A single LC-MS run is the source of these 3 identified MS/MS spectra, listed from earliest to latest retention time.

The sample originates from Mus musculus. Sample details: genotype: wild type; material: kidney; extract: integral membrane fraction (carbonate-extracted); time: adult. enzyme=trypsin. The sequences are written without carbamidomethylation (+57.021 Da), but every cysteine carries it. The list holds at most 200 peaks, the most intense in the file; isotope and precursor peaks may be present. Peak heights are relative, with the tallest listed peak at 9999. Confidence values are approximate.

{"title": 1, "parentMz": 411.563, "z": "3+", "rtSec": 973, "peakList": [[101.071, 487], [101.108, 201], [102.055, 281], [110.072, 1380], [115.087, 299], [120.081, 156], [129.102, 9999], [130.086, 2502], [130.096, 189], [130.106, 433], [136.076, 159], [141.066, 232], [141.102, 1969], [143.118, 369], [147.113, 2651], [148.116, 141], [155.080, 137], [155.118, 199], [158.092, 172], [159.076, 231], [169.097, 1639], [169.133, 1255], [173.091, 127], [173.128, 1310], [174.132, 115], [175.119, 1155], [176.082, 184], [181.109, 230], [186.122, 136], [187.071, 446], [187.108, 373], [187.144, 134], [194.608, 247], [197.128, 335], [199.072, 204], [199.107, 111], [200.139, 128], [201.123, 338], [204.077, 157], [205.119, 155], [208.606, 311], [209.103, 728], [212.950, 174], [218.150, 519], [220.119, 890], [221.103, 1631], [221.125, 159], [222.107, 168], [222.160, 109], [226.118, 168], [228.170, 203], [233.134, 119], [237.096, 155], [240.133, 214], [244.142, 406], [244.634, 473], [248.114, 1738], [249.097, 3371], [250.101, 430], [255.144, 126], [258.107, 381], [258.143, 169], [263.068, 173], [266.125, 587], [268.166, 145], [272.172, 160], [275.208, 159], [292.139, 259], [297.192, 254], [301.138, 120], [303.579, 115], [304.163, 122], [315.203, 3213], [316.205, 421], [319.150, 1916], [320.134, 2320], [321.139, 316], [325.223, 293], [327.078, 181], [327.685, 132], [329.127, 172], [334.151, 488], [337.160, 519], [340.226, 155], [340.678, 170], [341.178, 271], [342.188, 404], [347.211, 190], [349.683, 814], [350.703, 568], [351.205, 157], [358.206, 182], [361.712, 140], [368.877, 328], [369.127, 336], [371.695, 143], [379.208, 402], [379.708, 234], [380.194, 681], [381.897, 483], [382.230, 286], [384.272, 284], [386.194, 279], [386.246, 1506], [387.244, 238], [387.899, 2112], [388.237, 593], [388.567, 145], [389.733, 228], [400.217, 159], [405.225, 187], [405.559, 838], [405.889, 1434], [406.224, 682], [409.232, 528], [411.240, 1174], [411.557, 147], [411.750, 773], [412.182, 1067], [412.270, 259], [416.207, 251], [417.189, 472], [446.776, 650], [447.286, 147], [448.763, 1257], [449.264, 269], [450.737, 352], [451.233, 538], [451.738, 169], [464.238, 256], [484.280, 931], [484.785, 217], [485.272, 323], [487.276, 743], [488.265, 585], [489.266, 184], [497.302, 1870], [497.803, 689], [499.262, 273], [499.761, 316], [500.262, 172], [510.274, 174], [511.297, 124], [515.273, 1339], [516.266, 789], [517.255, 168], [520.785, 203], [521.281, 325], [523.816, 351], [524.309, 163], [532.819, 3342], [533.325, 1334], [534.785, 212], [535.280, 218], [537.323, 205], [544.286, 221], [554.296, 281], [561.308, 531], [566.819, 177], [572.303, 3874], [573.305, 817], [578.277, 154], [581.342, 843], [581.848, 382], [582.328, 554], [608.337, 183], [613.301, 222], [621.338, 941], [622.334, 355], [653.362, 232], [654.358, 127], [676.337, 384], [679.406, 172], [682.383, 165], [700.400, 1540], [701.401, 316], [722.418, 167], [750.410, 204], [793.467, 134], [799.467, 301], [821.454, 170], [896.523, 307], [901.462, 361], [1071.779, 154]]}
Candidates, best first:
  QHAPVKGEAPAK: 0.99
Mods: none
Backbone bonds with an ion: 10 of 11
Species: Mus musculus
Fragment assignments: 129.102 -> y1-18; 572.303 -> y6; 249.097 -> b2-17; 315.203 -> y3; 147.113 -> y1; 130.086 -> y1-17; 320.134 -> b3-17; 141.102 -> internal AP-28; 319.150 -> b3-18; 248.114 -> b2-18; 169.097 -> internal AP; 700.400 -> y7; 405.889 -> p-17^3+; 110.072 -> imm H; 448.763 -> y9^2+; 169.133 -> internal PV-28; 484.280 -> y10^2+; 405.559 -> p-18^3+; 573.305 -> y6 13C; 209.103 -> internal HA; 406.224 -> p-17^3+ 13C; 266.125 -> b2; 350.703 -> y7^2+; 582.328 -> internal PVKGEA; 451.233 -> b9-17^2+; 218.150 -> y2; 337.160 -> b3; 101.071 -> a1; 417.189 -> b4-17; 187.071 -> internal GE; 130.106 -> y1-18 13C; 250.101 -> b2-17 13C; 316.205 -> y3 13C; 342.188 -> y7-17^2+; 258.107 -> internal GEA; 450.737 -> b9-18^2+; 201.123 -> y2-17; 197.128 -> internal PV; 368.877 -> y11^3+; 701.401 -> y7 13C; 321.139 -> b3-17 13C; 499.761 -> b10-17^2+; 208.606 -> b4-18^2+; 896.523 -> y9; 799.467 -> y8; 325.223 -> internal PVK; 102.055 -> imm E; 554.296 -> y6-18; 499.262 -> b10-18^2+; 449.264 -> y9^2+ 13C; 297.192 -> y3-18; 416.207 -> b4-18; 159.076 -> internal GE-28; 181.109 -> internal HA-28; 535.280 -> b11-17^2+; 484.785 -> y10^2+ 13C; 240.133 -> internal APA; 534.785 -> b11-18^2+; 228.170 -> internal VK; 101.108 -> imm K; 405.225 -> internal HAPV; 500.262 -> b10-17^2+ 13C; 451.738 -> b9-17^2+ 13C; 258.143 -> y5^2+; 682.383 -> y7-18; 351.205 -> y7^2+ 13C; 268.166 -> internal APV; 148.116 -> y1 13C; 186.122 -> internal KG; 200.139 -> y2-18

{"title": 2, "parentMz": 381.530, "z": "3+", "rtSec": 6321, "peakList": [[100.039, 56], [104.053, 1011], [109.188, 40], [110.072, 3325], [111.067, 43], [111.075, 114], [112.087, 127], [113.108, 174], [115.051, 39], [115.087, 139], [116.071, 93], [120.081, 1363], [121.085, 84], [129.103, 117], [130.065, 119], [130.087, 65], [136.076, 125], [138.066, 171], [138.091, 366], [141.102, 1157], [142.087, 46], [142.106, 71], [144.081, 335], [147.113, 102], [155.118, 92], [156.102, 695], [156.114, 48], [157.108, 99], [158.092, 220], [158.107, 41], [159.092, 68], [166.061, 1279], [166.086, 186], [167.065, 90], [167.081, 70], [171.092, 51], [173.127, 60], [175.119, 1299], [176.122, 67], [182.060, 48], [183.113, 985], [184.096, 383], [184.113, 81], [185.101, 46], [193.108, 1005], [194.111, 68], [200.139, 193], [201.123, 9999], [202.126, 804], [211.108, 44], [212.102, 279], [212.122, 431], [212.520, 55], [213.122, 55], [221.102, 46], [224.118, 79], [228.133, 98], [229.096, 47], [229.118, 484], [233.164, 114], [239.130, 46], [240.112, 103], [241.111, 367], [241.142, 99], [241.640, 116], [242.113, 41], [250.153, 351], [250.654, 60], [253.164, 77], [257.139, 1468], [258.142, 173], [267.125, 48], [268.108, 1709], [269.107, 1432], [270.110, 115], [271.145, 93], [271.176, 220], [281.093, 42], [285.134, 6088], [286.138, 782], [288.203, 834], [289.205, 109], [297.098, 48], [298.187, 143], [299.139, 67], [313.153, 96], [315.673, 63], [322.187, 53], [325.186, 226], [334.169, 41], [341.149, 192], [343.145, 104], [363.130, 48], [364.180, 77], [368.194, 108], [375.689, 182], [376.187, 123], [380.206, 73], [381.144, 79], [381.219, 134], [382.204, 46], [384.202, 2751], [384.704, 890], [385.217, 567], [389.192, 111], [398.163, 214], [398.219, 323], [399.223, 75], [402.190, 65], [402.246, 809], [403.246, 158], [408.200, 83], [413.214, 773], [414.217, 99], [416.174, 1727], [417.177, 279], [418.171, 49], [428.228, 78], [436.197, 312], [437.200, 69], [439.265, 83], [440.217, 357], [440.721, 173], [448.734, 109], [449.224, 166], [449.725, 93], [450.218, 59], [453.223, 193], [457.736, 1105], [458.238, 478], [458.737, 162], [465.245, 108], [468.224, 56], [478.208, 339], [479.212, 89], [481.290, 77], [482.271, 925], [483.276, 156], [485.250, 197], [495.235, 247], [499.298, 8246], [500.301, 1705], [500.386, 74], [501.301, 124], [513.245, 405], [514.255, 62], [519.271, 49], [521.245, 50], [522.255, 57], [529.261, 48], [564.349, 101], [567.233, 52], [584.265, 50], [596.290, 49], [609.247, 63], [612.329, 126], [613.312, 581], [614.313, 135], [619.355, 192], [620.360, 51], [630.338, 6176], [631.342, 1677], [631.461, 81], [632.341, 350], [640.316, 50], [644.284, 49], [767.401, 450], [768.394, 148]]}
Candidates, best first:
  DLFHMPNLR: 0.99
Mods: none
Backbone bonds with an ion: 7 of 8
Species: Mus musculus
Fragment assignments: 201.123 -> a2; 499.298 -> y4; 630.338 -> y5; 285.134 -> internal FH; 110.072 -> imm H; 384.202 -> y6^2+; 416.174 -> internal FHM; 500.301 -> y4 13C; 631.342 -> y5 13C; 257.139 -> internal FH-28; 269.107 -> internal HM; 120.081 -> imm F; 175.119 -> y1; 457.736 -> y7^2+; 104.053 -> imm M; 482.271 -> y4-17; 384.704 -> y6^2+ 13C; 288.203 -> y2; 402.246 -> y3; 202.126 -> a2 13C; 286.138 -> internal FH 13C; 613.312 -> y5-17; 385.217 -> y3-17; 229.118 -> b2; 458.238 -> y7^2+ 13C; 767.401 -> y6; 513.245 -> b4; 241.111 -> internal HM-28; 250.153 -> y4^2+; 632.341 -> y5 13C2; 398.219 -> internal LFH; 212.102 -> internal PN; 417.177 -> internal FHM 13C; 495.235 -> b4-18; 325.186 -> internal PNL; 158.092 -> y1-17; 271.176 -> y2-17; 485.250 -> a4; 200.139 -> internal NL-28; 375.689 -> y6-17^2+; 258.142 -> internal FH-28 13C; 449.224 -> y7-17^2+; 458.737 -> y7^2+ 13C2; 403.246 -> y3 13C; 483.276 -> y4-17 13C; 614.313 -> y5-17 13C; 112.087 -> imm R-17; 501.301 -> y4 13C2; 376.187 -> y6-17^2+ 13C; 241.640 -> y4-17^2+; 270.110 -> internal HM 13C; 111.075 -> imm H 13C; 289.205 -> y2 13C; 343.145 -> internal MPN; 157.108 -> y1-18; 228.133 -> internal NL; 449.725 -> y7-17^2+ 13C; 121.085 -> imm F 13C; 481.290 -> y4-18; 399.223 -> internal LFH 13C; 176.122 -> y1 13C; 315.673 -> y5^2+; 250.654 -> y4^2+ 13C; 644.284 -> b5; 529.261 -> internal LFHM; 211.108 -> b2-18; 242.113 -> internal HM-28 13C

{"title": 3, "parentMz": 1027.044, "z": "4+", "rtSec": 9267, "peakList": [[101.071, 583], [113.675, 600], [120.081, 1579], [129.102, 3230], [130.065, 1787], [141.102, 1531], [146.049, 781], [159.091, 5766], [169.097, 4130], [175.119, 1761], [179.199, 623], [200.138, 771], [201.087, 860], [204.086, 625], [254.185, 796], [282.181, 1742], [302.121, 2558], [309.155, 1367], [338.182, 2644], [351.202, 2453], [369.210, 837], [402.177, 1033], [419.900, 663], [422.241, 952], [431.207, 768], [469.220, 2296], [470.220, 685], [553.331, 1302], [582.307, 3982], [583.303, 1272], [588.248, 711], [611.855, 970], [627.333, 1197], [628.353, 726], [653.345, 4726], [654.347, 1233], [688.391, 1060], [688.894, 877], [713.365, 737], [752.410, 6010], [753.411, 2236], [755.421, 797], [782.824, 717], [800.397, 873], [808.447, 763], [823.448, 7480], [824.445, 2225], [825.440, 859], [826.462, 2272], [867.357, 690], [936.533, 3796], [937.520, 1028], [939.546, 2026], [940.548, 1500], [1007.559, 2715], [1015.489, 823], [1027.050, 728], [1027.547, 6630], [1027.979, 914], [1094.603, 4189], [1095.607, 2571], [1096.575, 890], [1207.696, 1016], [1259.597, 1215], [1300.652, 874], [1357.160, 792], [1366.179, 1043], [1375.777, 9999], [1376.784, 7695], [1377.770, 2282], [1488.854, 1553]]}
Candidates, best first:
  IAKPSDTLITTVESNSSWWTNWVIPAISALAVALMYR: 0.90
Mods: none
Backbone bonds with an ion: 16 of 36
Species: Mus musculus
Fragment assignments: 1375.777 -> y13; 1376.784 -> y13 13C; 823.448 -> y7; 752.410 -> y6; 159.091 -> imm W; 653.345 -> y5; 1094.603 -> y10; 169.097 -> internal PA; 582.307 -> y4; 936.533 -> y8; 1007.559 -> y9; 338.182 -> y2; 1095.607 -> y10 13C; 469.220 -> y3; 826.462 -> b8; 753.411 -> y6 13C; 824.445 -> y7 13C; 939.546 -> b9; 175.119 -> y1; 282.181 -> internal IPA; 1488.854 -> y14; 141.102 -> internal PA-28; 940.548 -> b9 13C; 553.331 -> internal PAISAL; 654.347 -> y5 13C; 1259.597 -> b22^2+; 627.333 -> internal PSDTLI; 688.391 -> y13^2+; 402.177 -> internal WTN; 1207.696 -> y11; 611.855 -> b12-18^2+; 688.894 -> y13^2+ 13C; 1300.652 -> b23-17^2+; 369.210 -> internal PAIS; 1357.160 -> b24-17^2+; 200.138 -> internal AK; 808.447 -> b8-18; 470.220 -> y3 13C